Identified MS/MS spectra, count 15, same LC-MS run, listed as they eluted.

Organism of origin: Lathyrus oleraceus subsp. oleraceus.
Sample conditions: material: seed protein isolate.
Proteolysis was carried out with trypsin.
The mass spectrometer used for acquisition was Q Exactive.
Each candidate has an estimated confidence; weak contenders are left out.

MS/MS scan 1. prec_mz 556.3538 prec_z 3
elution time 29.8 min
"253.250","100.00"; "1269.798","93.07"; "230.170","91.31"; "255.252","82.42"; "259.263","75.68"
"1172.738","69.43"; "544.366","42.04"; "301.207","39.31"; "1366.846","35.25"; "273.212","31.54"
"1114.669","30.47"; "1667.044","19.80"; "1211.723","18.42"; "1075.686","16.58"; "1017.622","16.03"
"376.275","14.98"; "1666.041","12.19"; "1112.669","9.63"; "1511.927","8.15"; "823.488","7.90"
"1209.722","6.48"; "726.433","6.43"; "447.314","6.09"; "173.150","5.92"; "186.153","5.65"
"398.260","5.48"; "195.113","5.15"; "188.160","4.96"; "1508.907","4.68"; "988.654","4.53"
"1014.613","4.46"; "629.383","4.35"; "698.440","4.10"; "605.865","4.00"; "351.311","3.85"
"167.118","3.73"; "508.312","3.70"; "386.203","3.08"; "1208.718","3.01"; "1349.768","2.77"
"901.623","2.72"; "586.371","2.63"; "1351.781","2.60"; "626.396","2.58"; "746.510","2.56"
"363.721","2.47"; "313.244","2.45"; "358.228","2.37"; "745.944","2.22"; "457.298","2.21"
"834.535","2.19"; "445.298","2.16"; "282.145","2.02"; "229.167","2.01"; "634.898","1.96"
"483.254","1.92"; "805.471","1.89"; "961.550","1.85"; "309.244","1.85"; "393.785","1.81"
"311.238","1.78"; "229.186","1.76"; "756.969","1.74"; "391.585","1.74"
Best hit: [TMT6plex]-APPPSSK[TMT6plex]PAK[TMT6plex] - 99%
Molecular formula: C68[13C]12H134N15[15N]3O19
Precursor mass error: +0.6 ppm
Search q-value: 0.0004
Fragment matches:
376.275,y1
447.314,y2
544.366,y3
901.623,y4
988.654,y5
1075.686,y6
1172.738,y7
391.585,y7^3+
1269.798,y8
1366.846,y9
301.207,b1
398.260,b2
626.396,y8-H2O^2+
273.212,a1
1667.044,precursor
282.145,internal PPS
629.383,internal PSSK[TMT6plex]
726.433,internal PPSSK[TMT6plex]
823.488,internal PPPSSK[TMT6plex]
230.170,intact tag

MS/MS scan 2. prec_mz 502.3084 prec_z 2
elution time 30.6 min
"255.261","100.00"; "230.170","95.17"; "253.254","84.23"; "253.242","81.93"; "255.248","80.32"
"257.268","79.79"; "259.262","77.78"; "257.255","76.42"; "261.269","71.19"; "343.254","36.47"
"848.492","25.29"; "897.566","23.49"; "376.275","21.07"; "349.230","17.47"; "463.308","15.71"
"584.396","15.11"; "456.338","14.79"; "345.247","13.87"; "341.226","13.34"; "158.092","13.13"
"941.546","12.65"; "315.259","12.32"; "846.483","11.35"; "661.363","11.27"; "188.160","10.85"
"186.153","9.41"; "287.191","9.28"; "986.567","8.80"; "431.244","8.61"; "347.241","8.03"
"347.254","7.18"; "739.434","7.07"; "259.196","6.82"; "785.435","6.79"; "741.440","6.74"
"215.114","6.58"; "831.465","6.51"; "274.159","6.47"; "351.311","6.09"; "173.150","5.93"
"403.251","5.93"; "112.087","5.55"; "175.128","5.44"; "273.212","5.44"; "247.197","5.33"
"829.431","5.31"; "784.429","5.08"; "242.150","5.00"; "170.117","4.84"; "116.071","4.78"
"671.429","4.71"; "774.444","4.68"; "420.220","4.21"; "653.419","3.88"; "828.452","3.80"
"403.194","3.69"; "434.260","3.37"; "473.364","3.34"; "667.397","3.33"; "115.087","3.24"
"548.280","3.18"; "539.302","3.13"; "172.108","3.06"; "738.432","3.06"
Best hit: [TMT6plex]-ILQSTGR - 90%
Molecular formula: C40[13C]4H79N12[15N]O13
Precursor mass error: -0.2 ppm
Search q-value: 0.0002
Fragment matches:
420.220,y4
548.280,y5
661.363,y6
343.254,b1
456.338,b2
584.396,b3
671.429,b4
158.092,y1-NH3
215.114,y2-NH3
403.194,y4-NH3
653.419,b4-H2O
315.259,a1
112.087,imm R-NH3
230.170,intact tag

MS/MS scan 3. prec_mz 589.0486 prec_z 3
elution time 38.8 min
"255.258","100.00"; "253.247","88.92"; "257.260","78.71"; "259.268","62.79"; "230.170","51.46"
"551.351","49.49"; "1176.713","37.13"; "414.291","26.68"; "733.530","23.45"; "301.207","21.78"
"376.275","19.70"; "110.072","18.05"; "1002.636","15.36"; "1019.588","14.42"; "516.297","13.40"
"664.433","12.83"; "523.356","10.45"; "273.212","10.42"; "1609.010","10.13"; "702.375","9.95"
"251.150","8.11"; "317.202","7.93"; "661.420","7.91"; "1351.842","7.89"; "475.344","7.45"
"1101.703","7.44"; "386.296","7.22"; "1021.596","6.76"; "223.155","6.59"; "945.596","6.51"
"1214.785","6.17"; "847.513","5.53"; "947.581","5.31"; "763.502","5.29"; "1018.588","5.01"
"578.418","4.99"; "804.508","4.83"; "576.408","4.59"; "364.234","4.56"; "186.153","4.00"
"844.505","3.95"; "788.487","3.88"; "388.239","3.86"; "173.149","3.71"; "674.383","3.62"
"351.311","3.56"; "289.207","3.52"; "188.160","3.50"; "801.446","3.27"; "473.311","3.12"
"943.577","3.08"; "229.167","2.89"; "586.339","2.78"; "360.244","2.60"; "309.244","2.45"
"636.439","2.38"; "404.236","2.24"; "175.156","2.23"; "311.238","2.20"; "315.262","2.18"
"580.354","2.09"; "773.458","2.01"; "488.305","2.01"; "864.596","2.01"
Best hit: [TMT6plex]-ALHIVGPDK[TMT6plex]K[TMT6plex] - 99%
Molecular formula: C73[13C]12H144N17[15N]3O19
Precursor mass error: +0.5 ppm
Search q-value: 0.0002
Fragment matches:
376.275,y1
733.530,y2
473.311,y4^2+
1002.636,y5
1101.703,y6
1214.785,y7
1351.842,y8
301.207,b1
414.291,b2
551.351,b3
664.433,b4
763.502,b5
273.212,a1
386.296,a2
523.356,a3
636.439,a4
364.234,internal LHI
110.072,imm H
230.170,intact tag

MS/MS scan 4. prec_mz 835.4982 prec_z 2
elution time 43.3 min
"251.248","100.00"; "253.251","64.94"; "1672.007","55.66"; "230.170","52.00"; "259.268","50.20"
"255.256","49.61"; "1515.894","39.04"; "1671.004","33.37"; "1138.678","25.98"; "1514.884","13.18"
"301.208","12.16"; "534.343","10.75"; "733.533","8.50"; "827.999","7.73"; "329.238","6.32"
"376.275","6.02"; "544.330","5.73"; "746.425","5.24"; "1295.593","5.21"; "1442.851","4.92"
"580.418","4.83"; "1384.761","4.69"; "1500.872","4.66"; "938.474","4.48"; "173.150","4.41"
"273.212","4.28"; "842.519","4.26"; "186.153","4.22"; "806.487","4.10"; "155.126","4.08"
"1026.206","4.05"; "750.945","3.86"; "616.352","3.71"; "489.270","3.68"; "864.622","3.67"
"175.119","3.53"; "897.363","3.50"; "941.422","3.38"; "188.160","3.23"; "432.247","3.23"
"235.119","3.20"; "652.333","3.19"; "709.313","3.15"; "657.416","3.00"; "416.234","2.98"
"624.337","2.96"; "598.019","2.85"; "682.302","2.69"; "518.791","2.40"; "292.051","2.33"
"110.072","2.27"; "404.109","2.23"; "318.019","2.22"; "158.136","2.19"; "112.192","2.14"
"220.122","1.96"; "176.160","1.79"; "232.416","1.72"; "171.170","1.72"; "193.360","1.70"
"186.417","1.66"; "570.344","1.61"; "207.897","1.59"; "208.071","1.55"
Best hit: [TMT6plex]-AMGYLGDK[TMT6plex]K[TMT6plex] - 90%
Molecular formula: C67[13C]12H131N14[15N]3O19S
Precursor mass error: -1.4 ppm
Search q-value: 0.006
Fragment matches:
376.275,y1
733.533,y2
301.208,b1
432.247,b2
489.270,b3
652.333,b4
273.212,a1
624.337,a4
230.170,intact tag

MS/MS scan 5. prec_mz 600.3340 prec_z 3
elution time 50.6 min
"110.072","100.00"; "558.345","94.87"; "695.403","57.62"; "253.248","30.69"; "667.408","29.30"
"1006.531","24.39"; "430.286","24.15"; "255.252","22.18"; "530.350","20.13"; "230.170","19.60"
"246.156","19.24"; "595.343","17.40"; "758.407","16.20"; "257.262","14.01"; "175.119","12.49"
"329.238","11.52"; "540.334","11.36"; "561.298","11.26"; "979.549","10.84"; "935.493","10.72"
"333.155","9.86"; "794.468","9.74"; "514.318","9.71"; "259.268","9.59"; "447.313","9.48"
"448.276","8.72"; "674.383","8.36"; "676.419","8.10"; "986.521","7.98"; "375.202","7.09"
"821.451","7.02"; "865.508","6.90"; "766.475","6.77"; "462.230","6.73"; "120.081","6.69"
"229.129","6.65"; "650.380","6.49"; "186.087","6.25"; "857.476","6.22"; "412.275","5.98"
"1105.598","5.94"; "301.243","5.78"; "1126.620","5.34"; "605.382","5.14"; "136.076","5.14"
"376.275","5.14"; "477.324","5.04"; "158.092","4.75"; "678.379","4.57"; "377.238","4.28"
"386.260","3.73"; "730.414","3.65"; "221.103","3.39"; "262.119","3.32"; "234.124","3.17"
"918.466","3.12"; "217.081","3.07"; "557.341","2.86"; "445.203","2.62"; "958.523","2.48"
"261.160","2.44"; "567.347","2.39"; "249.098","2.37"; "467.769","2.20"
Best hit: [TMT6plex]-FAFYVEHAQTK[TMT6plex] - 99%
Molecular formula: C80[13C]8H129N17[15N]2O21
Precursor mass error: -1.0 ppm
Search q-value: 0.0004
Fragment matches:
376.275,y1
477.324,y2
605.382,y3
676.419,y4
377.238,b1
448.276,b2
595.343,b3
758.407,b4
857.476,b5
986.521,b6
567.347,a3
730.414,a4
958.523,a6
110.072,imm H
120.081,imm F
136.076,imm Y
230.170,intact tag
Looks chimeric with: [TMT6plex]-VTQHVANFLVSEAR/3 at m/z 600.67, with y1 175.119, y2 246.156, y3 375.202, b2 430.286, y4 462.230, b3 558.345, y5 561.298, y6 674.383, b4 695.403, b5 794.468, y7 821.451, b6 865.508, y8 935.493, b7 979.549, y9 1006.531, y10 1105.598, b8 1126.620

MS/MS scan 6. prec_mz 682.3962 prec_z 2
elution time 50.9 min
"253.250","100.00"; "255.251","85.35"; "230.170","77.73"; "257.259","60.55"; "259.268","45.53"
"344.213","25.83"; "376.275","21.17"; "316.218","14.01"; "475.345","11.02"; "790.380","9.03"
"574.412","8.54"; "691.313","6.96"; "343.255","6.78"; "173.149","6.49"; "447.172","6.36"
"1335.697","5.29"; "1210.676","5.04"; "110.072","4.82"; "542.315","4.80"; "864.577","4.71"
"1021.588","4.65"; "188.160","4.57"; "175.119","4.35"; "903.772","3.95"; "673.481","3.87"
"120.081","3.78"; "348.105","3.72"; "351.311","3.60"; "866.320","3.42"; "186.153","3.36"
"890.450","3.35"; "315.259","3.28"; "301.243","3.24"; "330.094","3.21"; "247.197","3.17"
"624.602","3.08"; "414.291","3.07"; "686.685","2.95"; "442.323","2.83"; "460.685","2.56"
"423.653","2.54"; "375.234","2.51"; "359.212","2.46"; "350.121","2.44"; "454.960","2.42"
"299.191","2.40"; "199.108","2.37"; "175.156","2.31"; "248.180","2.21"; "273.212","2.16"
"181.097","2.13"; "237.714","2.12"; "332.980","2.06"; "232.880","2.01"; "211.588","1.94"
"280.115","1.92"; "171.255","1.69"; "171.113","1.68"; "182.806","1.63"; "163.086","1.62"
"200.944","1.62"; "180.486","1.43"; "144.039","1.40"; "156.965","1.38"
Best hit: [+229.1629]-NPTC[+45.9877]VVVK[+229.1629] - 90%
Fragment matches:
376.275,y1
475.345,y2
574.412,y3
673.481,y4
344.213,b1
542.315,b3
691.313,b4
790.380,b5
316.218,a1
230.170,intact tag

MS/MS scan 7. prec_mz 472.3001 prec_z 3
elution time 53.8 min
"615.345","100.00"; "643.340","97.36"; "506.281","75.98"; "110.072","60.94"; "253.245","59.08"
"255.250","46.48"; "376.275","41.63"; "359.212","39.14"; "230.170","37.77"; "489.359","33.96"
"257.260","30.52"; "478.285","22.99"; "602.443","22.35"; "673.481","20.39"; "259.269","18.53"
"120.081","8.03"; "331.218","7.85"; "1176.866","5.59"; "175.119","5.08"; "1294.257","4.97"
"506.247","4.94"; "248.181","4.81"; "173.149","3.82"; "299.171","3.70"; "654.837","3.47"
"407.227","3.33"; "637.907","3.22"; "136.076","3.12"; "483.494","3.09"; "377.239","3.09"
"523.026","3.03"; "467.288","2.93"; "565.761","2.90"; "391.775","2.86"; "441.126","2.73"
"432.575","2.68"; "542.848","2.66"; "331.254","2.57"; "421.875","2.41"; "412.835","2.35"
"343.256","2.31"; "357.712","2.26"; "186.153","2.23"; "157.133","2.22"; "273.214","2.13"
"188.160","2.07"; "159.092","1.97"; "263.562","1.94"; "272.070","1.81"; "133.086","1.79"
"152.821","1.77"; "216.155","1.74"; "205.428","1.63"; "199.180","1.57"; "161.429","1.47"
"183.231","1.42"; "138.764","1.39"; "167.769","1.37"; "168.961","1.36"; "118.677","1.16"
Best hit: [TMT6plex]-EFHVALLK[TMT6plex] - 99%
Molecular formula: C62[13C]8H113N13[15N]2O15
Precursor mass error: +2.5 ppm
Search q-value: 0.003
Fragment matches:
376.275,y1
489.359,y2
602.443,y3
673.481,y4
359.212,b1
506.281,b2
643.340,b3
407.227,b5^2+
331.218,a1
478.285,a2
615.345,a3
110.072,imm H
120.081,imm F
230.170,intact tag

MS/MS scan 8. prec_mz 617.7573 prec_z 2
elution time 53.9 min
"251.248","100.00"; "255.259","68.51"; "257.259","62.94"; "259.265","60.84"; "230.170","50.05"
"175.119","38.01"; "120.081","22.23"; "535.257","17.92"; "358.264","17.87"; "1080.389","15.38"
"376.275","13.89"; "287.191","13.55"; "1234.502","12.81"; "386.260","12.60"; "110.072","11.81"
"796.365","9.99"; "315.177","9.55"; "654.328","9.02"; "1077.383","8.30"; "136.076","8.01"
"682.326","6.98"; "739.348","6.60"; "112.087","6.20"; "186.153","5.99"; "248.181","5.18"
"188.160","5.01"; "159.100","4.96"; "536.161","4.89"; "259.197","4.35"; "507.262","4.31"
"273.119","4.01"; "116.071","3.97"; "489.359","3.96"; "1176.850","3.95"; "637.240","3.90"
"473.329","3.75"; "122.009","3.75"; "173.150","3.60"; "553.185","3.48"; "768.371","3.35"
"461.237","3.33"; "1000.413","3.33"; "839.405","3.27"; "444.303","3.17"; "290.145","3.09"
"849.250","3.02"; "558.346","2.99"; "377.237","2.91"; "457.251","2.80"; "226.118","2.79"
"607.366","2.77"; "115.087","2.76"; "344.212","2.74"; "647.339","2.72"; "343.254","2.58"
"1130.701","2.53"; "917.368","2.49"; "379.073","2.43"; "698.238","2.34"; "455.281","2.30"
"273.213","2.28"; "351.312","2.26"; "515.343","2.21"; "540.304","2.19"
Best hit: [+229.1629]-GVC[+45.9877]FGGC[+45.9877]DR - 90%
Fragment matches:
175.119,y1
290.145,y2
553.185,y5
849.250,y7
287.191,b1
386.260,b2
535.257,b3
682.326,b4
739.348,b5
796.365,b6
273.119,y2-NH3
536.161,y5-NH3
259.197,a1
358.264,a2
507.262,a3
654.328,a4
768.371,a6
1234.502,precursor
379.073,internal GGC[+45.9877]D
112.087,imm R-NH3
120.081,imm F
230.170,intact tag

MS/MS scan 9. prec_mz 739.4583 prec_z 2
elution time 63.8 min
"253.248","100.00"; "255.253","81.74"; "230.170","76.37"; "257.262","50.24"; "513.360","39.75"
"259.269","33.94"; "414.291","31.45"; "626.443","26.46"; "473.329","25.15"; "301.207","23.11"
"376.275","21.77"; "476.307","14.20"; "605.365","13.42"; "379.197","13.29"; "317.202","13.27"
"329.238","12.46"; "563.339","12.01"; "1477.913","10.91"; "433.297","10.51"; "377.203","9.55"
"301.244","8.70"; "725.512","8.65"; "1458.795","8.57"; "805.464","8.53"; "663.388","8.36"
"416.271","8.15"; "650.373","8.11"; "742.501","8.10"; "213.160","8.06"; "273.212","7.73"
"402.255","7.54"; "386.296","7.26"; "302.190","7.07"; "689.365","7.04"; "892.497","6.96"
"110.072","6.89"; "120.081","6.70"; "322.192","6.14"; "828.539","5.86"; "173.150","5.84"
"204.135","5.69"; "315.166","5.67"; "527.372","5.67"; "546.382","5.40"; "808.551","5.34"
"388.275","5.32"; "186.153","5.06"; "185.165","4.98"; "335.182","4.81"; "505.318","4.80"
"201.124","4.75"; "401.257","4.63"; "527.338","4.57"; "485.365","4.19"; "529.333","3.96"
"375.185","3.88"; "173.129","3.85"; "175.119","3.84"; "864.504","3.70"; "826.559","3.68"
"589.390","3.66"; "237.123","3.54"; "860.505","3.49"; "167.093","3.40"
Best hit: [TMT6plex]-SVFSPLIEK[TMT6plex] - 90%
Molecular formula: C64[13C]8H118N12[15N]2O18
Precursor mass error: +4.3 ppm
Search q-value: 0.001
Fragment matches:
376.275,y1
505.318,y2
828.539,y5
317.202,b1
416.271,b2
563.339,b3
650.373,b4
860.505,b6
388.275,a2
120.081,imm F
230.170,intact tag

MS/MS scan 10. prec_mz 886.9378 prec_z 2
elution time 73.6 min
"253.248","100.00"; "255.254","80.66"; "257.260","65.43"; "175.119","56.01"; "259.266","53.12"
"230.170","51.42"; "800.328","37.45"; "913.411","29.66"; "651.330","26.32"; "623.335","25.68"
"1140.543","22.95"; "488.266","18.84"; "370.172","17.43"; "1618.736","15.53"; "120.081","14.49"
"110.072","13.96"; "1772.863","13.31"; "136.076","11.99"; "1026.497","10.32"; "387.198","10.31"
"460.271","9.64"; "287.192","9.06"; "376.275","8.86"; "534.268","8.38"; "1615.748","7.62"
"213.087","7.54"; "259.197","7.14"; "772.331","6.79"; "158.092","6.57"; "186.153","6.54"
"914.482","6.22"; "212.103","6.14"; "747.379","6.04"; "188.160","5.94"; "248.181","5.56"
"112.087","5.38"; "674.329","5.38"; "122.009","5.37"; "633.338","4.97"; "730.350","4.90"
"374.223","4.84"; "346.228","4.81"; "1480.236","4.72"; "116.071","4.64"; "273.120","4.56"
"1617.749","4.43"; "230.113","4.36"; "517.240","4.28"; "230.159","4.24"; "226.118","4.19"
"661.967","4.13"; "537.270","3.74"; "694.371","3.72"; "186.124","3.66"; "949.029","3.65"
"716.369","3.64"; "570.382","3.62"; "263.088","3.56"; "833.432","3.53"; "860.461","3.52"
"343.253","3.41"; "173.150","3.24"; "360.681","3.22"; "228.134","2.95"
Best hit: [+229.1629]-GSNYC[+45.9877]LINVFPDR - 90%
Fragment matches:
175.119,y1
387.198,y3
534.268,y4
633.338,y5
747.379,y6
860.461,y7
287.192,b1
374.223,b2
488.266,b3
651.330,b4
800.328,b5
913.411,b6
1026.497,b7
1140.543,b8
158.092,y1-NH3
273.120,y2-NH3
370.172,y3-NH3
517.240,y4-NH3
730.350,y6-NH3
259.197,a1
346.228,a2
460.271,a3
623.335,a4
772.331,a5
1772.863,precursor
112.087,imm R-NH3
120.081,imm F
136.076,imm Y
230.170,intact tag

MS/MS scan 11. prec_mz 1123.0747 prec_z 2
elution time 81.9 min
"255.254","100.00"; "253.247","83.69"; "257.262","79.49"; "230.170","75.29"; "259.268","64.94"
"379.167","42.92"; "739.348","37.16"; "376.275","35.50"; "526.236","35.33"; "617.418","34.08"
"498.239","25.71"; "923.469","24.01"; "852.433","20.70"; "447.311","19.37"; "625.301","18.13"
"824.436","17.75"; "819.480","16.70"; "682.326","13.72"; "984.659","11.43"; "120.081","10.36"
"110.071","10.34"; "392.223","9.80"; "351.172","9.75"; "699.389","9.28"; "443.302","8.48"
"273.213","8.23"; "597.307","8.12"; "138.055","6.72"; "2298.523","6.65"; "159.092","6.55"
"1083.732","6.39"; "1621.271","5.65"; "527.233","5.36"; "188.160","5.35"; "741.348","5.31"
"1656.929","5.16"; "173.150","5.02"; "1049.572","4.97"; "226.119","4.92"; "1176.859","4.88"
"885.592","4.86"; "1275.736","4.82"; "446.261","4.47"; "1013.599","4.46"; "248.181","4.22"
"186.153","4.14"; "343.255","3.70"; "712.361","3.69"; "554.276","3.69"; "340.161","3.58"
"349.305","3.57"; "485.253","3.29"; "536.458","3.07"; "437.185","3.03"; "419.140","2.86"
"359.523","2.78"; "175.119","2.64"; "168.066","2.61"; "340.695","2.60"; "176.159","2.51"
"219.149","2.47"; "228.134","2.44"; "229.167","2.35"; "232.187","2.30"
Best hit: [+229.1629]-C[+45.9877]FVGGLAWTTDSDGLAK[+229.1629] - 90%
Fragment matches:
376.275,y1
447.311,y2
617.418,y4
819.480,y6
379.167,b1
526.236,b2
625.301,b3
682.326,b4
739.348,b5
852.433,b6
923.469,b7
351.172,a1
498.239,a2
597.307,a3
824.436,a6
228.134,internal GGL
419.140,internal TDSD
120.081,imm F
159.092,imm W
230.170,intact tag

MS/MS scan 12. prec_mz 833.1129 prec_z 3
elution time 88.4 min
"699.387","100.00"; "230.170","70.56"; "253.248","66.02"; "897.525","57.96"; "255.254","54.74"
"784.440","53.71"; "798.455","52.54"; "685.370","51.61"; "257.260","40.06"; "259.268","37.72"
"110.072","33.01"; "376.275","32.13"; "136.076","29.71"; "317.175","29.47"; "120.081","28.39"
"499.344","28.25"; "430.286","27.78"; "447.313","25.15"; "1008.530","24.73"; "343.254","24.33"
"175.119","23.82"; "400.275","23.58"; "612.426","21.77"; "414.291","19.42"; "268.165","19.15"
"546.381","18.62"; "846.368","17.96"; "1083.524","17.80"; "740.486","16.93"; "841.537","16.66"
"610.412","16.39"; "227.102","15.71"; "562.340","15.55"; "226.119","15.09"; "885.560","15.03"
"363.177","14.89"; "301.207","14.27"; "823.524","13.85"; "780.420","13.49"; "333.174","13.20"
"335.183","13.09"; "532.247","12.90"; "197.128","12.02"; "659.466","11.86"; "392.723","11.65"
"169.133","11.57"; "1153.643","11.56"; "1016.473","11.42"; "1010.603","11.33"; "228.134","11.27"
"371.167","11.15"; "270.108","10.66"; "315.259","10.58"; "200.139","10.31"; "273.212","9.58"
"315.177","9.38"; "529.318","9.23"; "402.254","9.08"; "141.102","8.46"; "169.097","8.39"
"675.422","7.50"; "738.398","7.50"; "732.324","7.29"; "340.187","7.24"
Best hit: [+229.1629]-VAVLQTYWGDC[+45.9877]TPELVAK[+229.1629] - 90%
Fragment matches:
376.275,y1
447.313,y2
546.381,y3
659.466,y4
885.560,y6
400.275,b2
499.344,b3
612.426,b4
740.486,b5
841.537,b6
430.286,y2-NH3
823.524,b6-H2O
136.076,imm Y
230.170,intact tag

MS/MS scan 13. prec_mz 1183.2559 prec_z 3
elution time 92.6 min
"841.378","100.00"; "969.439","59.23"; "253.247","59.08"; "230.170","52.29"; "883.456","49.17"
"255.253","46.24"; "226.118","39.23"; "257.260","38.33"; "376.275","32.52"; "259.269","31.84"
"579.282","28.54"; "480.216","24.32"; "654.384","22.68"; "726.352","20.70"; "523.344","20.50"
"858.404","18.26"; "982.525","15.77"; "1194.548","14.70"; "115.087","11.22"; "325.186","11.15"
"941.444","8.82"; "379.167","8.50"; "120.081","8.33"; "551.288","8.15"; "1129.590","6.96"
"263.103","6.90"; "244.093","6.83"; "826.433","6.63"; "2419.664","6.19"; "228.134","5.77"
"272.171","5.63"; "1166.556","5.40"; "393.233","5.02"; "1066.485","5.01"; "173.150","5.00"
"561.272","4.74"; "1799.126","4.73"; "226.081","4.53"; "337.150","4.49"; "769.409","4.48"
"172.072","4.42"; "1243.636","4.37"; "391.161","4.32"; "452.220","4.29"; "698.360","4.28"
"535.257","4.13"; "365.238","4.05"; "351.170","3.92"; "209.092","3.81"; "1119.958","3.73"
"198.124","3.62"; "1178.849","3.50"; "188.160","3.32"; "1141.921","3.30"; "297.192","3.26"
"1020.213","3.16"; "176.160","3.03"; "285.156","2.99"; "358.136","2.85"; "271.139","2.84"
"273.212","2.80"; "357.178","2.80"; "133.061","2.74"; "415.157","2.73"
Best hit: [+229.1629]-C[+45.9877]TVFDQPQVVGNLTGNENLNFVGGDMFK[+229.1629] - 90%
Fragment matches:
376.275,y1
523.344,y2
654.384,y3
769.409,y4
826.433,y5
883.456,y6
982.525,y7
1129.590,y8
1243.636,y9
379.167,b1
480.216,b2
579.282,b3
726.352,b4
841.378,b5
969.439,b6
1066.485,b7
1194.548,b8
561.272,b3-H2O
351.170,a1
452.220,a2
551.288,a3
698.360,a4
941.444,a6
1166.556,a8
172.072,internal GN
198.124,internal QP-CO
226.118,internal QP
228.134,internal QV
244.093,internal DQ
263.103,internal FD
271.139,internal VGN
285.156,internal GNL
325.186,internal PQV
357.178,internal ENL
358.136,internal NEN
391.161,internal FDQ
415.157,internal GNEN
120.081,imm F
230.170,intact tag

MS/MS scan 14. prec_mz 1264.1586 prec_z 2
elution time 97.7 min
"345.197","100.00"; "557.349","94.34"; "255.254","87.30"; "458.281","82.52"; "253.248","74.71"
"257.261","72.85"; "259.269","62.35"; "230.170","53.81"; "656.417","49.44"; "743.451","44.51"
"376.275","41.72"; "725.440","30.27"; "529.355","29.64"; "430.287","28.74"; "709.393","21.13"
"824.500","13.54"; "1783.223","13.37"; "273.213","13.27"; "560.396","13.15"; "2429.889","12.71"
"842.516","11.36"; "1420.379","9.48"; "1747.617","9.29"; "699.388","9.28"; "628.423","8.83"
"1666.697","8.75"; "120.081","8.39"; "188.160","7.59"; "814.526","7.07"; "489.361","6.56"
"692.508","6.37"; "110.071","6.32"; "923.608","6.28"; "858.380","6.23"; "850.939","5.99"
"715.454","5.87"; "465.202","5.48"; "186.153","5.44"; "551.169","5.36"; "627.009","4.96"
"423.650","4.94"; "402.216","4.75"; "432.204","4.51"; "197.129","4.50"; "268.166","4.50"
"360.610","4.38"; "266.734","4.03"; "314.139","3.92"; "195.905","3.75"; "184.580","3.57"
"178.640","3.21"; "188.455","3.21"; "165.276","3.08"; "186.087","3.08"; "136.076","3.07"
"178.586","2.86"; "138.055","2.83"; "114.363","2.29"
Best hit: [+229.1629]-DLVVSVMSAMGEEQIC[+45.9877]ALK[+229.1629] - 90%
Fragment matches:
376.275,y1
489.361,y2
560.396,y3
709.393,y4
345.197,b1
458.281,b2
557.349,b3
656.417,b4
743.451,b5
842.516,b6
725.440,b5-H2O
824.500,b6-H2O
430.287,a2
529.355,a3
628.423,a4
715.454,a5
814.526,a6
230.170,intact tag

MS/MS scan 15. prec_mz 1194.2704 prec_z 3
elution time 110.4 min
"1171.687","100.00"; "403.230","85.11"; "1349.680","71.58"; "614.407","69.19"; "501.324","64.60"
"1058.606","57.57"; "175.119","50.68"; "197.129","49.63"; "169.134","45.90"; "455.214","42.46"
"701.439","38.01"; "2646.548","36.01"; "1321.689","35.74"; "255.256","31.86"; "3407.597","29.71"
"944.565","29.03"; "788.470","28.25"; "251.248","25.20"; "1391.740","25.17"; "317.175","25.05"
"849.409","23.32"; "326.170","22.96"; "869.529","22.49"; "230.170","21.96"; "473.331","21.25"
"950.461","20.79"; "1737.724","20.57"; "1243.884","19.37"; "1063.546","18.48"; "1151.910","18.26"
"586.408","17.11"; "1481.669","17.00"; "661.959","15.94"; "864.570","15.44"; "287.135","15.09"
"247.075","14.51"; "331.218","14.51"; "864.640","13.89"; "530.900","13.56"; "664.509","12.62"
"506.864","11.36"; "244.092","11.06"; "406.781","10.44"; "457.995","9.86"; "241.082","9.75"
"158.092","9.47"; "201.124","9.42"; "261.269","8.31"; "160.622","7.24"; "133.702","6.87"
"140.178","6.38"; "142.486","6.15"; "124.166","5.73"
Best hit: [+229.1629]-TGLISSVGNLC[+45.9877]APVEEWTVGGTALTSLMDVER - 90%
Fragment matches:
175.119,y1
403.230,y3
849.409,y7
950.461,y8
1063.546,y9
1349.680,y13
331.218,b1
501.324,b3
614.407,b4
701.439,b5
788.470,b6
944.565,b8
1058.606,b9
1171.687,b10
158.092,y1-NH3
287.135,y2-NH3
869.529,b7-H2O
473.331,a3
169.134,internal PV-CO
197.129,internal PV
201.124,internal IS
247.075,internal MD
326.170,internal PVE
455.214,internal PVEE
230.170,intact tag